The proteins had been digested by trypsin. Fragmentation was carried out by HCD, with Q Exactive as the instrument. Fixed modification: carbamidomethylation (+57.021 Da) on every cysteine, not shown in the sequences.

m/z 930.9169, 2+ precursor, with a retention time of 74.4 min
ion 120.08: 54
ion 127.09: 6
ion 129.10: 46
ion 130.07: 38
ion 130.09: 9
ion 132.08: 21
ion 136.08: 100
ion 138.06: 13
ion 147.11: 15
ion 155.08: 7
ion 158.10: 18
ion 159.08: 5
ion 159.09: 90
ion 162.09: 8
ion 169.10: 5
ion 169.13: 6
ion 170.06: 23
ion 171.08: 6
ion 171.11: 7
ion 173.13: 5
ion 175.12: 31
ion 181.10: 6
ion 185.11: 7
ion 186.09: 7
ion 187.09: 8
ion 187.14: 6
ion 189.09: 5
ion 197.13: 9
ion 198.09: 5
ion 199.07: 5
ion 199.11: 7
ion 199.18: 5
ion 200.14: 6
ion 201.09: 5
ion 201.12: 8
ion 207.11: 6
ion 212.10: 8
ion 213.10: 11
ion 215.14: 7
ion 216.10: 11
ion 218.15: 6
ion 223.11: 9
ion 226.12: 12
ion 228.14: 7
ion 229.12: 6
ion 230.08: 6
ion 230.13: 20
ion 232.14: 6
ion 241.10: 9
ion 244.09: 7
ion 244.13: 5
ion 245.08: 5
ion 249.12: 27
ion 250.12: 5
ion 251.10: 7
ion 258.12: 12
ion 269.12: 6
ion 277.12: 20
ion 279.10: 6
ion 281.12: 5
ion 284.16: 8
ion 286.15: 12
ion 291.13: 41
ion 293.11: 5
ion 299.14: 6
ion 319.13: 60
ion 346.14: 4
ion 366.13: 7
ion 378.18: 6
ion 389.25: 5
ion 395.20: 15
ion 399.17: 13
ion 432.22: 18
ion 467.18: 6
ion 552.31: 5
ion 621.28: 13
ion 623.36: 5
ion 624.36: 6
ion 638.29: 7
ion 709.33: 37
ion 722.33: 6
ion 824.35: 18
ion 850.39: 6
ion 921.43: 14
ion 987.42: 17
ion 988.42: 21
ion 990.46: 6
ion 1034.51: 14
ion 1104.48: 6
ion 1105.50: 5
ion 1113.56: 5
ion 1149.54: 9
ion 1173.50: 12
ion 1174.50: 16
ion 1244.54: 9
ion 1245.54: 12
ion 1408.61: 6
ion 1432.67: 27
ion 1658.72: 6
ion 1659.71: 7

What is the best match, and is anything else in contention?
GPGGCPWDIAQTPMSMR (very strong, 99%)

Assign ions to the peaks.
| m/z | ion |
|---|---|
| 127.09 | a2 |
| 155.08 | b2 |
| 159.09 | imm(W) |
| 175.12 | y1 |
| 212.10 | b3 |
| 269.12 | b4 |
| 621.28 | y5 |
| 722.33 | y6 |
| 850.39 | y7 |
| 921.43 | y8 |
| 1034.51 | y9 |
| 1149.54 | y10 |
| 1432.67 | y12 |
Likely also present: WAGTNDEDKLSYYAWYDANEYGR [z=3] - y2 232.14, b2 258.12, y3 395.20, y5 638.29, y6 709.33, y7 824.35, y8 987.42, y9 1173.50, y10 1244.54